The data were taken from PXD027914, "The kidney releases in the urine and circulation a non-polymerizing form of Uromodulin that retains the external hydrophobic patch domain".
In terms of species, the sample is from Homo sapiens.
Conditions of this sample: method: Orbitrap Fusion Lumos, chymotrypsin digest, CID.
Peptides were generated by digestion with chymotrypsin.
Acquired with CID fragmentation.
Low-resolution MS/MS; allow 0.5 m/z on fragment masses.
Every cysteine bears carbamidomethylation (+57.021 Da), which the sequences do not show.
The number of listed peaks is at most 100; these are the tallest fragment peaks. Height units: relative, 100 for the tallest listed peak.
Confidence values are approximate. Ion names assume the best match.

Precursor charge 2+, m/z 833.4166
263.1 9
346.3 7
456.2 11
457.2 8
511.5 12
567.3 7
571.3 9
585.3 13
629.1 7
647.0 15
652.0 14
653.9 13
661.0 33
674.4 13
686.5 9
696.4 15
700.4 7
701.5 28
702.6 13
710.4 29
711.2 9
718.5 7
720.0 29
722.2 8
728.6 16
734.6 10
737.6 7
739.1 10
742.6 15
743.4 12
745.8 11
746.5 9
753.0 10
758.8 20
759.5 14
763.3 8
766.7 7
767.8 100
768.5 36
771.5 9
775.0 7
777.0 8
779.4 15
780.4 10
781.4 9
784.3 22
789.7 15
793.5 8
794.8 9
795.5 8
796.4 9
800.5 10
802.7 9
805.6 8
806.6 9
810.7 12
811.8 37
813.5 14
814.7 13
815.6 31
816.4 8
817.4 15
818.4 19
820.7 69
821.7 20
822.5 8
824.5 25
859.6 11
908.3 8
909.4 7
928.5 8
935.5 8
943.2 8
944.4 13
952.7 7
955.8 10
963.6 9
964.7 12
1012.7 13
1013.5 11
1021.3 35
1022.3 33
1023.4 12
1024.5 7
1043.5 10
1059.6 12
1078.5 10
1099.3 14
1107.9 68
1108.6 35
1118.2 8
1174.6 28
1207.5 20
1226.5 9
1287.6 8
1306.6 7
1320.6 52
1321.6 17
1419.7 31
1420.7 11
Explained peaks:
* 346.3 = y3
* 571.3 = y5-NH3
* 661.0 = b11(2+)
* 722.2 = b6
* 767.8 = b13(2+)
* 813.5 = y7-H2O
* 817.4 = b7-H2O
* 818.4 = b7-NH3
* 824.5 = precursor-H2O(2+)
* 935.5 = a8
* 944.4 = y8
* 963.6 = b8
* 1059.6 = y9
* 1078.5 = b9
* 1174.6 = y10
* 1207.5 = b10
* 1287.6 = y11
* 1320.6 = b11
* 1321.6 = b11 isotope
* 1419.7 = b12
* 1420.7 = b12 isotope
Proposed peptides: {"YNTIDDLKDQ[Deamidated]IVDL": "very strong"}
Chemical formula: C73H116N16O28 | Calculated monoisotopic mass: 1664.8145 Da | Error: +2.5 ppm | Explained intensity: 28% | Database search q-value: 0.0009 | Protein: Keratin, type I cytoskeletal 9 (KRT9, P35527) | Location: 205-218 | Observed mass: 1664.819 Da | Order not fixed by the main ion series: Y1-T3, L7-K8